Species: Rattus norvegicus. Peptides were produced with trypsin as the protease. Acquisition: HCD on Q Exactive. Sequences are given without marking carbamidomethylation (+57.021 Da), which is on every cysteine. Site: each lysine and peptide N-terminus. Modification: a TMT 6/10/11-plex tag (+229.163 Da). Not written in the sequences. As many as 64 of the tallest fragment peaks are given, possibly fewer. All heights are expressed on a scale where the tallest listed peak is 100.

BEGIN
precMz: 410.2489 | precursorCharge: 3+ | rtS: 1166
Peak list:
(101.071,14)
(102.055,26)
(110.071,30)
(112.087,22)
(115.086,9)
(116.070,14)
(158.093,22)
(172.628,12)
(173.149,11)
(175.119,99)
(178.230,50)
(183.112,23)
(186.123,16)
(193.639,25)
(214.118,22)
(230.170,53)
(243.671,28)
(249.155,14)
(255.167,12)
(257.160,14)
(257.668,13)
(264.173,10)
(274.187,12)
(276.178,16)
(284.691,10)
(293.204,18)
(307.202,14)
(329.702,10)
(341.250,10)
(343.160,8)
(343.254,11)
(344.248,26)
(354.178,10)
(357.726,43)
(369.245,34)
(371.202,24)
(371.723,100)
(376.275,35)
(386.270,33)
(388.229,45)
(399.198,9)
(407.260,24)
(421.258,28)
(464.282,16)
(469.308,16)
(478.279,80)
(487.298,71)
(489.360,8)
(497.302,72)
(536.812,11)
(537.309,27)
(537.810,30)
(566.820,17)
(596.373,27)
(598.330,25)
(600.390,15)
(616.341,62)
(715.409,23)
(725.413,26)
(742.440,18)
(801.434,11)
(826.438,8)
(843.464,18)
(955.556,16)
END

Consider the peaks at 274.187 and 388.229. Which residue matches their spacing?
The residue matching the gap of 114.042 is asparagine (N), residue mass 114.043.

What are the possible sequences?
RQVEVNVR
Confidence: almost certain

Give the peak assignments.
101.07 = imm. Q; 102.06 = imm. E; 112.09 = imm. R-NH3; 158.09 = y1-NH3+; 175.12 = y1+; 186.12 = VN-CO internal; 193.64 = b1++; 214.12 = VN internal; 230.17 = intact tag; 249.16 = b2-NH3++; 257.16 = y2-NH3+; 257.67 = b2++; 274.19 = y2+; 307.20 = b3++; 343.16 = EVN internal; 371.20 = y3-NH3+; 371.72 = b4++; 386.27 = b1+; 388.23 = y3+; 421.26 = b5++; 478.28 = b6++; 487.30 = y4+; 497.30 = b2-NH3+; 596.37 = b3-NH3+; 598.33 = y5-H2O+; 616.34 = y5+; 715.41 = y6+; 725.41 = b4-NH3+; 742.44 = b4+; 826.44 = y7-NH3+; 843.46 = y7+; 955.56 = b6+

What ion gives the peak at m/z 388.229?
The ion y3+ accounts for m/z 388.229: the last 3 residues (NVR), charge 1+.